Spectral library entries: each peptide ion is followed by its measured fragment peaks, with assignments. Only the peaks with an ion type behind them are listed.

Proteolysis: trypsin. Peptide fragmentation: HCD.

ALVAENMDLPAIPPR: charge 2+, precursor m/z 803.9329
102.055	6	E immonium
141.103	5	internal PA-28
143.118	4	internal VA-28
157.134	24	a2
169.097	6	internal PA
171.113	7	internal VA
175.119	28	y1
183.149	5	internal LP-28
185.129	31	b2
211.144	5	internal LP
216.098	7	internal EN-28
244.093	6	internal EN
284.197	17	b3
300.156	5	internal VAE
351.214	6	y3-18
352.198	12	y3-17
355.234	7	b4
369.225	100	y3
581.297	5	b6-17
650.399	48	y6
763.483	39	y7
878.511	24	y8
1009.549	15	y9
1123.594	27	y10
1252.635	22	y11
1323.672	30	y12
1422.741	6	y13
Match confidence: 99%

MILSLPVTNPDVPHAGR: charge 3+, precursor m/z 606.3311
104.053	20	M immonium
110.071	16	H immonium
169.134	49	internal PV-28
173.129	15	internal LS-28
175.119	8	y1
197.129	24	internal PV
201.124	11	internal LS
211.144	4	internal LP
213.087	6	internal PD
216.098	8	internal TN
217.137	100	a2
227.176	3	internal IL
232.141	6	y2
245.132	49	b2
269.148	5	y5(2+)
280.166	7	internal SLP-18
298.176	14	internal SLP
303.178	7	y3
312.155	3	internal PDV
358.216	8	b3
412.220	13	internal PVTN
424.722	17	y8(2+)
427.237	23	b4-18
440.237	5	y4
445.247	9	b4
520.262	5	y5-17
532.268	3	y10(2+)
537.289	61	y5
621.323	6	y12-18(2+)
624.300	6	internal PVTNPD
630.328	20	y12(2+)
636.357	36	y6
751.384	6	y7
831.414	3	y8-17
848.438	76	y8
945.457	3	y9-17
962.480	17	y9
1063.530	46	y10
1162.595	8	y11
1259.650	11	y12
Match confidence: 99%